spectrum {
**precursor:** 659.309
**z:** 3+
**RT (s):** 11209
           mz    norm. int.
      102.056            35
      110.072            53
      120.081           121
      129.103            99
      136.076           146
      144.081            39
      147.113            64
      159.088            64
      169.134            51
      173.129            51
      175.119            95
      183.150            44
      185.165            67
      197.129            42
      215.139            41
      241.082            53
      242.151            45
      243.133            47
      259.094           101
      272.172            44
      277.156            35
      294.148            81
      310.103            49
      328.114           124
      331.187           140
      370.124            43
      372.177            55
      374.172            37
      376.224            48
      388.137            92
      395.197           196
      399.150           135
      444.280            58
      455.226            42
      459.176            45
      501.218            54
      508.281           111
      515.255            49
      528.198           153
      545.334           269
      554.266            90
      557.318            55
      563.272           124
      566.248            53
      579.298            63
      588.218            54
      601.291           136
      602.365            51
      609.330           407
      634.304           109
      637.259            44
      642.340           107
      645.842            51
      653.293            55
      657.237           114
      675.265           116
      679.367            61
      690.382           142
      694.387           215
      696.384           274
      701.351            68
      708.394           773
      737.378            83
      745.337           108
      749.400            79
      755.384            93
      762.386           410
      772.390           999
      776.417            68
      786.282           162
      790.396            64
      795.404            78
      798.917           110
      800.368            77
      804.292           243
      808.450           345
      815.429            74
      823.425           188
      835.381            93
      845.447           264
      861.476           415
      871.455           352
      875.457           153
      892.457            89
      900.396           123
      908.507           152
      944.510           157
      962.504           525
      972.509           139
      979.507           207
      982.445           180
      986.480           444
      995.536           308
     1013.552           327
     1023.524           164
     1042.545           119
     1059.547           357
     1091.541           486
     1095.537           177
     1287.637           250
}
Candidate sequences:
* ESEAEEELSTVYTLTM(ox)K, almost certain
Modifications: oxidation on M16; Elemental formula: C83H134N18O35S; Theoretical neutral mass: 1974.8980 Da; Intensity explained: 39%; Bonds covered: 10 of 16; Protein's organism: Toxoplasma gondii; Precursor neutral mass: 1974.905 Da; Stretches of unproven order: E1-E7
What each peak is: 147.11 (y1), 294.15 (y2), 395.20 (y3), 508.28 (y4), 609.33 (y5), 772.39 (y6), 871.46 (y7), 972.51 (y8), 1059.55 (y9), 804.29 (b7), 129.10 (y1-H2O), 444.28 (y4-CH4SO), 545.33 (y5-CH4SO), 708.39 (y6-CH4SO), 908.51 (y8-CH4SO), 995.54 (y9-CH4SO), 642.34 (y11-H2O++), 328.11 (b3-H2O), 399.15 (b4-H2O), 528.20 (b5-H2O), 657.24 (b6-H2O), 786.28 (b7-H2O), 102.06 (a1), 370.12 (internal EEE-H2O), 372.18 (internal EEL), 388.14 (internal EEE), 459.18 (internal EAEE), 501.22 (internal EEEL), 136.08 (Y immonium)

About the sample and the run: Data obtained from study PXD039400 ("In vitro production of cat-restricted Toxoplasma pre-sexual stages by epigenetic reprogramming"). Organisms in this study: Homo sapiens and Toxoplasma gondii RH. The digestion used trypsin. Acquisition was done on Q Exactive HF.